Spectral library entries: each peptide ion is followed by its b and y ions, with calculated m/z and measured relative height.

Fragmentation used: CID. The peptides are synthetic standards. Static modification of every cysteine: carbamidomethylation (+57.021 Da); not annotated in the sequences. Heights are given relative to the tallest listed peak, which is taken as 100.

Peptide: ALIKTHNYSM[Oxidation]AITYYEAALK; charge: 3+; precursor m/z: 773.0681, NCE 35
260.197(2)(y2) 298.213(3)(b3) 331.234(2)(y3) 389.732(2)(b7^2)
402.271(5)(y4) 426.307(2)(b4) 471.264(7)(b8^2) 479.748(1)(y8^2)
514.780(3)(b9^2) 527.355(3)(b5) 531.314(11)(y5) 536.290(2)(y9^2)
588.298(19)(b10^2) 623.816(38)(b11^2) 645.326(5)(y11^2) 664.414(8)(b6)
680.358(50)(b12^2) 688.842(2)(y12^2) 694.377(23)(y6) 730.882(21)(b13^2)
778.457(2)(b7) 812.414(9)(b14^2) 827.395(5)(y14^2) 857.440(32)(y7)
893.945(3)(b15^2) 895.925(3)(y15^2) 941.520(20)(b8) 946.448(10)(y16^2)
958.488(100)(y8) 993.985(4)(b17^2) 1010.496(15)(y17^2) 1028.552(4)(b9)
1029.504(13)(b18^2) 1067.038(14)(y18^2) 1071.572(25)(y9) 1086.046(5)(b19^2)
1142.609(18)(y10) 1175.588(3)(b10) 1246.625(2)(b11) 1289.645(4)(y11)
1359.709(3)(b12) 1376.677(6)(y12)

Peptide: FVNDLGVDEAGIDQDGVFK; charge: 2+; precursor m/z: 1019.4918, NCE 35
294.181(3)(y2) 361.187(3)(b3) 393.250(2)(y3) 450.271(15)(y4)
476.214(10)(b4) 489.748(7)(y9^2) 565.298(12)(y5) 589.298(14)(b5)
589.788(4)(y11^2) 646.320(9)(b6) 647.302(3)(y12^2) 693.357(22)(y6)
725.346(2)(y14^2) 745.388(27)(b7) 781.888(2)(y15^2) 808.384(78)(y7)
839.402(4)(y16^2) 860.415(15)(b8) 896.423(22)(y17^2) 921.468(16)(y8)
945.958(9)(y18^2) 978.489(100)(y9) 989.457(26)(b9) 1049.526(50)(y10)
1060.495(23)(b10) 1117.516(10)(b11) 1178.569(27)(y11) 1230.600(27)(b12)
1293.596(95)(y12) 1345.627(11)(b13) 1392.664(20)(y13) 1449.686(70)(y14)
1473.686(5)(b14) 1562.770(12)(y15) 1588.713(7)(b15) 1645.734(2)(b16)
1677.797(7)(y16) 1744.802(10)(b17) 1791.840(1)(y17) 1891.871(4)(b18)

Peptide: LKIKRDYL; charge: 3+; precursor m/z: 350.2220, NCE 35
132.102(4)(y1) 242.186(5)(b2) 295.165(9)(y2) 377.750(22)(b6^2)
404.240(58)(y6^2) 459.282(19)(b7^2) 468.287(100)(y7^2) 694.388(2)(y5)

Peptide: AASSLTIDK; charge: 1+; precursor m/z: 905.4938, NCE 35
262.140(8)(y2) 317.146(2)(b4) 375.224(36)(y3) 430.230(16)(b5)
476.271(100)(y4) 531.277(31)(b6) 589.356(28)(y5) 644.361(15)(b7)
676.388(39)(y6) 759.388(36)(b8) 763.420(65)(y7) 834.457(7)(y8)

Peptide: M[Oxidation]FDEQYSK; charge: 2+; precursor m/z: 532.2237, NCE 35
234.145(22)(y2) 295.111(24)(b2) 385.172(1)(y6^2) 397.208(32)(y3)
410.138(16)(b3) 525.267(11)(y4) 539.181(6)(b4) 654.309(32)(y5)
667.239(11)(b5) 769.336(100)(y6) 830.303(10)(b6) 916.405(13)(y7)
917.335(12)(b7)

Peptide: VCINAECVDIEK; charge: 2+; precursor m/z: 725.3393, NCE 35
260.106(27)(b2) 276.155(8)(y2) 373.190(15)(b3) 389.239(8)(y3)
487.233(12)(b4) 504.266(36)(y4) 558.270(15)(b5) 595.790(9)(y10^2)
603.335(10)(y5) 675.805(25)(y11^2) 687.313(11)(b6) 763.365(35)(y6)
847.344(4)(b7) 892.408(60)(y7) 946.412(15)(b8) 963.445(38)(y8)
1061.439(12)(b9) 1077.488(96)(y9) 1174.523(17)(b10) 1190.572(100)(y10)
1303.566(9)(b11) 1350.603(2)(y11)

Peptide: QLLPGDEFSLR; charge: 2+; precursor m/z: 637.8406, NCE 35
242.150(7)(b2) 355.234(25)(b3) 375.235(2)(y3) 452.287(2)(b4)
460.727(100)(y8^2) 517.269(9)(y9^2) 522.303(3)(y4) 651.346(5)(y5)
766.373(2)(y6) 823.394(4)(y7) 920.447(72)(y8) 1033.531(13)(y9)

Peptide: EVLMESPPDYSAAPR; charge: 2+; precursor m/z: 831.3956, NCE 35
272.172(6)(y2) 342.202(5)(b3) 343.209(5)(y3) 414.246(3)(y4)
473.243(5)(b4) 487.241(6)(y9^2) 501.278(10)(y5) 530.757(1)(y10^2)
595.278(2)(y11^2) 602.285(11)(b5) 660.798(7)(y12^2) 664.341(4)(y6)
689.317(26)(b6) 717.340(11)(y13^2) 766.874(3)(y14^2) 779.368(1)(y7)
786.370(2)(b7) 876.421(6)(y8) 973.474(100)(y9) 998.450(2)(b9)
1060.506(54)(y10) 1161.513(6)(b10) 1189.548(28)(y11) 1248.545(2)(b11)
1319.582(4)(b12) 1320.589(10)(y12) 1390.620(11)(b13)